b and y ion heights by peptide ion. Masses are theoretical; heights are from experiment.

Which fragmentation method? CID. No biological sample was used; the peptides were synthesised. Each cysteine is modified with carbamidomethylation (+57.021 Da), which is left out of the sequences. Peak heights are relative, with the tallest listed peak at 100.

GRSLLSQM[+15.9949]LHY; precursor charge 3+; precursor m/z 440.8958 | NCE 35
414.246  100 b4
397.679  69 y6++
432.224  50 y3
579.260  48 y4
527.330  44 b5
570.303  34 b10++
371.714  28 b7++
354.163  22 y5++
307.685  19 b6++
264.169  17 b5++
501.774  17 b9++
794.350  17 y6
182.081  14 y1
319.140  14 y2
707.318  14 y5
614.362  11 b6
445.232  8 b8++
290.133  6 y4++
454.221  5 y7++
554.279  3 y9++
742.421  3 b7
216.616  2 y3++
301.162  2 b3

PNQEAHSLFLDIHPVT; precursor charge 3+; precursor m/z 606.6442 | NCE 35
566.330  100 y5
626.801  94 b11++
751.873  68 b13++
569.288  41 b10++
941.509  36 y8
794.441  35 y7
512.746  33 b9++
382.670  29 b7++
681.357  29 y6
849.934  29 b15++
316.187  27 y3
527.800  25 y9++
439.212  21 b8++
540.241  18 b5
675.364  17 y12++
860.936  16 y15++
339.154  14 b6++
571.316  14 y10++
677.300  13 b6
803.915  12 y14++
639.846  10 y11++
764.332  10 b7
1054.593  10 y9
469.204  9 b4
683.344  9 b12++
800.399  9 b14++
877.416  8 b8
212.103  6 b2
340.162  6 b3
453.246  6 y4
471.258  6 y8++
739.886  6 y13++
1024.485  6 b9
1141.625  6 y10
1365.680  5 b12
341.182  2 y6++
397.724  2 y7++
219.134  1 y2
227.126  1 y4++

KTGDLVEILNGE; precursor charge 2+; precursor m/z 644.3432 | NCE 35
856.477  100 b8
614.351  79 b6
969.562  72 b9
674.336  44 y6
743.393  43 b7
1083.604  37 b10
570.817  33 b11++
432.209  30 y4
545.293  28 y5
319.125  19 y3
515.282  18 b5
773.404  11 y7
542.306  9 b10++
205.082  8 y2
1140.626  8 b11
485.284  6 b9++
402.198  4 b4
428.742  4 b8++
886.488  4 y8
1058.536  3 y10
1159.584  2 y11

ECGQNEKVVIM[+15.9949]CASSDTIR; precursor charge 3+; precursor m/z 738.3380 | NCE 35
678.342  100 y6
585.268  56 y10++
909.409  45 y8
962.467  38 y17++
749.379  36 y7
1056.445  36 y9
591.310  34 y5
528.726  33 y9++
869.927  23 y15++
963.406  23 b17++
1169.529  16 y10
652.802  14 b11++
768.336  13 b13++
812.905  13 y14++
504.278  12 y4
389.251  11 y3
1044.478  11 b9
634.802  10 y11++
748.384  10 y13++
455.208  8 y8++
522.743  8 b9++
579.285  8 b10++
684.336  7 y12++
1157.562  7 b10
718.246  6 b6
811.852  6 b14++
945.409  6 b8
290.081  5 b2
288.203  4 y2
846.341  4 b7
1019.948  4 b18++
589.203  3 b5
933.956  3 y16++
473.208  2 b8++
475.161  2 b4
855.368  2 b15++
1268.597  2 y11
347.102  1 b3

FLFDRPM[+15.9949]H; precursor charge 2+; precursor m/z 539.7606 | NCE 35
818.361  100 y6
409.684  57 y6++
261.160  30 b2
556.266  25 y4
671.293  25 y5
466.226  23 y7++
523.255  22 b4
923.444  21 b7
679.356  13 b5
400.165  11 y3
336.150  5 y5++
156.077  3 y1
408.228  3 b3
462.226  2 b7++
931.445  2 y7
278.637  1 y4++
776.409  1 b6